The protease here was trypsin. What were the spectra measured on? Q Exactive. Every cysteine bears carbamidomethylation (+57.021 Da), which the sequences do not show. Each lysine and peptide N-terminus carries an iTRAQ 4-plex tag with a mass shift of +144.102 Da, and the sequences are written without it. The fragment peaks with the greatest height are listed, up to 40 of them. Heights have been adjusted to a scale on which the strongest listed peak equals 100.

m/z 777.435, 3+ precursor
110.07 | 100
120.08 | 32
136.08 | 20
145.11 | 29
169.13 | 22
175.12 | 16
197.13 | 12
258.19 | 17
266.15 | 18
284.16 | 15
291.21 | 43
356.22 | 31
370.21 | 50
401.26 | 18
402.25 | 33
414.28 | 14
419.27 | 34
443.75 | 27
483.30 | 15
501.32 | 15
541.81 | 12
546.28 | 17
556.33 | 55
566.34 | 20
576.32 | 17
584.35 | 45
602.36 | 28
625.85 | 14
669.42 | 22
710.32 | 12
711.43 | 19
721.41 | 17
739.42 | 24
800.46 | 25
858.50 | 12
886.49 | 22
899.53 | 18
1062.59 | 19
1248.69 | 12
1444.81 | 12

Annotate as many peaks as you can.
291.21 y1
419.27 y2
556.33 y3
669.42 y4
800.46 y5
899.53 y6
1062.59 y7
1248.69 y9
1444.81 y11
258.19 b1
414.28 b3
501.32 b4
602.36 b5
739.42 b6
370.21 b6++
886.49 b7
443.75 b7++
541.81 b9++
401.26 y2-H2O
402.25 y2-NH3
483.30 b4-H2O
584.35 b5-H2O
721.41 b6-H2O
576.32 b10-H2O++
625.85 b11-H2O++
711.43 a6
858.50 a7
169.13 int(PV-CO)
197.13 int(PV)
266.15 int(PVS-H2O)
284.16 int(PVS)
110.07 H immonium
120.08 F immonium
136.08 Y immonium
145.11 tag ion

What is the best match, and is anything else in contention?
IVGSTHFPVSVYVMLHQK
Posterior probability: 0.99

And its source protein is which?
Zona pellucida-binding protein 1 (Zpbp, Q62522), residues 62 to 79.